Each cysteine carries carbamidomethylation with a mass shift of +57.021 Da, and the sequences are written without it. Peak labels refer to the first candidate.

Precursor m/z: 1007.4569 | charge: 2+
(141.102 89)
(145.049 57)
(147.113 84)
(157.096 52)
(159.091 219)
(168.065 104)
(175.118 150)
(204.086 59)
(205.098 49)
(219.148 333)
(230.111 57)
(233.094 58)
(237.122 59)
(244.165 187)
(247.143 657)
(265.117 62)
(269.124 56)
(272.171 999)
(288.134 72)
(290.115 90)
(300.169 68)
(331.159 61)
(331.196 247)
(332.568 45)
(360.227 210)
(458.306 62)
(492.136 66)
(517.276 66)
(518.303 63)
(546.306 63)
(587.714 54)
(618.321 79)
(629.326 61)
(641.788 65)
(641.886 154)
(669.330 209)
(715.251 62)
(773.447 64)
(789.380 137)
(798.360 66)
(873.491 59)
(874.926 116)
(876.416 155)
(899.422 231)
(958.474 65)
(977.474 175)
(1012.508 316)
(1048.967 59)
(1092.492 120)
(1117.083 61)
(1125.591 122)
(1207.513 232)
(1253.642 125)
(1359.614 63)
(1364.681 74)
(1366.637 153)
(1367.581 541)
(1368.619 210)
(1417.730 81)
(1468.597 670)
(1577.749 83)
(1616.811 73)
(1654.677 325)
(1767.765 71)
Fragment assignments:
y1	147.113
immonium W	159.091
a2	219.148
y2	244.165
b2	247.143
int WT	288.134
int IW	300.169
y3	331.196
b3	360.227
int TCDD	492.136
y4	517.276
b4	546.306
y5	618.321
y7	789.380
y8	876.416
y9	977.474
y10	1092.492
y11	1207.513
y13	1468.597
y14	1654.677
y15	1767.765
Sequence: VFIWTCDDTSGNTWSPK (near certain)
Mods: only the fixed ones | Elemental formula: C90H128N22O29S | Mass error: +2.7 ppm | Intensity explained: 44% | Organism: Canis lupus | Neutral mass: 2012.899 Da | Residues the ladder does not order: V1-F2, T5-C6, G11-N12

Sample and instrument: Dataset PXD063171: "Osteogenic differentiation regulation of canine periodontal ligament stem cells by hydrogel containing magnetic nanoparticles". The sample is from Canis lupus lupus. Proteins were cut into peptides with trypsin. Analysis was carried out on Q Exactive.